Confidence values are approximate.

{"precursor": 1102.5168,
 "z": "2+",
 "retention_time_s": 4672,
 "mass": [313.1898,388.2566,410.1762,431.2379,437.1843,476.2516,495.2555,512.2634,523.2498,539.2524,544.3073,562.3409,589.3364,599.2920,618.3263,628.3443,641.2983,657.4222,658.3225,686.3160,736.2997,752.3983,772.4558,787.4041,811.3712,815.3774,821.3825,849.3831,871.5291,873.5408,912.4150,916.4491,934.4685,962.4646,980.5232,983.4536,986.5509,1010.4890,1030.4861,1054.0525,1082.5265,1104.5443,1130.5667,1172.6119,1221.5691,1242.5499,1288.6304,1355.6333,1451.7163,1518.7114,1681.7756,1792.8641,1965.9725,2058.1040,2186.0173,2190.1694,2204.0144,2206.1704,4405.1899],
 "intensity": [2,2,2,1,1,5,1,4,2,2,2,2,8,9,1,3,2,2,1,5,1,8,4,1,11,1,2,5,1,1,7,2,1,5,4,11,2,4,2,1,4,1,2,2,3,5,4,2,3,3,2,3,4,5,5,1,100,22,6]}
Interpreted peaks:
512.2634: y4
599.2920: y5 +S
811.3712: y7 +PD
912.4150: y8 +T
983.4536: y9 +A
1082.5265: y10 +V
1242.5499: y11 +C(+57.02)
1355.6333: y12 +L
1518.7114: y13 +Y
1681.7756: y14 +Y
410.1762: b3 +FFD
523.2498: b4 +I
686.3160: b5 +Y
849.3831: b6 +Y
962.4646: b7 +L
1221.5691: b9 +C(+57.02)V
658.3225: a5
934.4685: a7
2204.0144: precursor
437.1843: int. YLC(+57.02)
539.2524: int. FDIY
Top candidate: FFDIYYLC(+57.02)VATPDSHAER - 0.99
Monoisotopic mass: 2203.0044 Da | Error: +6.6 ppm | Share of listed intensity explained: 60% | Bond coverage: 11 of 17 | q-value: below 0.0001 | Residues the ladder does not order: F1-D3, P12-D13, H15-R18

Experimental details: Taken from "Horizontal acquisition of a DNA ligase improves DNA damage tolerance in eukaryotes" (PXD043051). This sample is of Adineta vaga origin. Sample details: material: whole animal soluble protein extract. Digestion enzyme: trypsin. Spectrometer: timsTOF Pro.